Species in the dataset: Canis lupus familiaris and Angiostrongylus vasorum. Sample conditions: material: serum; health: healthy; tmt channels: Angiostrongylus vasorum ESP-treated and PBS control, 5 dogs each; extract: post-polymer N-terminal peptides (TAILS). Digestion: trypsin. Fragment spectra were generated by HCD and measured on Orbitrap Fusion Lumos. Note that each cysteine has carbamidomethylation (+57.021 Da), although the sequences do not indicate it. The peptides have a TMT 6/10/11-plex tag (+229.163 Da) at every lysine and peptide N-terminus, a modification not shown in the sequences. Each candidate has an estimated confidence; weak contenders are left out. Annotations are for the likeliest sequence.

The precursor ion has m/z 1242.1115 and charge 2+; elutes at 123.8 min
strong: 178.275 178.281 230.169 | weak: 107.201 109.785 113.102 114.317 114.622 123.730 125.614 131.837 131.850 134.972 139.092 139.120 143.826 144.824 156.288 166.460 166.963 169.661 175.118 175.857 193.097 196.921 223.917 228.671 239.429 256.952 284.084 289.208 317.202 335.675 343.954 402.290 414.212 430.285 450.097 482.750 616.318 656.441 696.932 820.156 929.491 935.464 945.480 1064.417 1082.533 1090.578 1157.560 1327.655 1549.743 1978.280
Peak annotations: 175.12 = y1, 230.17 = cleaved tag, 289.21 = a1, 317.20 = b1, 402.29 = a2, 430.29 = b2, 616.32 = y5, 935.46 = b6, 945.48 = y8, 1082.53 = b7, 1157.56 = y10
Rank 1: SIFQDDFMIPDISEPGTWR
Probability correct: 0.90
Mods: only the fixed ones
Theoretical neutral mass: 2482.2042 Da
Explained intensity: 26%
Neutral mass: 2482.208 Da